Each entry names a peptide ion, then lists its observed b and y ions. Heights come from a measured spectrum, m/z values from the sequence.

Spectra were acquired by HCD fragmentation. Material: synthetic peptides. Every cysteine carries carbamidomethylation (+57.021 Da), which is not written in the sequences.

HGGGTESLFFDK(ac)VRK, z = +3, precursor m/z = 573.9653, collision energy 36
1181.668|600 "y9"
1094.636|700 "y8"
981.552|7402 "y7"
886.405|1400 "b9"
834.483|9999 "y6"
791.915|200 "y14^2"
739.337|3601 "b8"
706.383|2800 "y11^2"
687.415|6699 "y5"
626.253|6601 "b7"
572.388|3798 "y4"
547.821|200 "y8^2"
539.221|3401 "b6"
491.279|1000 "y7^2"
417.745|1500 "y6^2"
410.178|1400 "b5"
402.282|1200 "y3"
344.211|300 "y5^2"
313.630|300 "b7^2"
309.131|500 "b4"
303.214|700 "y2"
286.698|500 "y4^2"
195.088|1500 "b2"
147.113|700 "y1"

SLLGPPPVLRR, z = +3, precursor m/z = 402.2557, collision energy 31
737.478|2300 "y6"
640.425|1800 "y5"
502.822|8398 "y9^2"
446.280|9999 "y8^2"
417.769|4299 "y7^2"
369.243|3300 "y6^2"
320.716|800 "y5^2"
314.207|100 "b3"
201.123|2800 "b2"
175.119|1500 "y1"

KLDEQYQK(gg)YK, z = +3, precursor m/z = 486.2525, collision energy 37
905.436|1029 "b7"
843.436|1470 "y5"
777.378|1764 "b6"
680.373|2500 "y4"
614.314|3969 "b5"
552.314|9999 "y3"
486.256|4705 "b4"
357.213|3234 "b3"
310.176|7056 "y2"
242.186|1470 "b2"
147.113|5294 "y1"

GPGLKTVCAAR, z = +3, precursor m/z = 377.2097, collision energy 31
805.435|2300 "y7"
677.340|9999 "y6"
653.398|300 "b7"
576.292|4199 "y5"
554.330|700 "b6"
536.800|200 "y10^2"
488.274|3300 "y9^2"
477.224|7997 "y4"
459.763|400 "y8^2"
453.282|200 "b5"
403.221|3401 "y7^2"
325.187|400 "b4"
317.193|3401 "y3"
288.650|200 "y5^2"
246.156|1200 "y2"
239.116|700 "y4^2"
212.103|700 "b3"
175.119|2900 "y1"
155.081|2700 "b2"

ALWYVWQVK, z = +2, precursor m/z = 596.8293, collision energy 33
1121.614|200 "y8"
1008.530|5400 "y7"
822.451|9999 "y6"
659.388|7099 "y5"
633.340|200 "b5"
560.319|6000 "y4"
534.271|500 "b4"
504.769|300 "y7^2"
374.240|2099 "y3"
371.208|1899 "b3"
246.181|1400 "y2"
185.128|2400 "b2"
147.113|1100 "y1"

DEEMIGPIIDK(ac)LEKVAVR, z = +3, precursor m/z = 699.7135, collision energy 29
1212.731|600 "y10"
1099.647|900 "y9"
984.620|500 "y8"
927.032|700 "y16^2"
862.511|1200 "y15^2"
814.515|400 "y7"
796.990|3601 "y14^2"
740.448|9999 "y13^2"
711.938|3200 "y12^2"
701.430|400 "y6"
675.265|100 "b6"
663.411|200 "y11^2"
618.244|200 "b5"
606.869|1000 "y10^2"
572.388|400 "y5"
550.327|200 "y9^2"
505.160|1500 "b4"
492.814|200 "y8^2"
444.293|300 "y4"
374.119|4199 "b3"
345.224|400 "y3"
245.077|2700 "b2"
175.119|300 "y1"

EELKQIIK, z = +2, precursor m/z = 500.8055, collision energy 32
871.561|1023 "y7"
742.519|5908 "y6"
741.414|5566 "b6"
629.434|6249 "y5"
628.330|4431 "b5"
500.271|1704 "b4"
436.284|454 "y7^2"
373.281|1590 "y3"
372.177|1250 "b3"
371.763|2500 "y6^2"
315.221|682 "y5^2"
260.197|9999 "y2"
259.092|8295 "b2"
147.113|1250 "y1"

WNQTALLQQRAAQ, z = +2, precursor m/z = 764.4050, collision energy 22
1381.734|1111 "b12"
1227.680|2221 "y11"
1099.622|4443 "y10"
998.574|4443 "y9"
955.500|1111 "b8"
927.537|7778 "y8"
827.441|2221 "b7"
814.453|7778 "y7"
714.357|2221 "b6"
701.369|8886 "y6"
691.370|9999 "b12^2"
655.852|3332 "b11^2"
614.344|5556 "y11^2"
601.273|2221 "b5"
573.310|5556 "y5"
530.236|2221 "b4"
445.252|3332 "y4"
429.188|3332 "b3"
301.130|2221 "b2"
218.114|2221 "y2"
147.076|3332 "y1"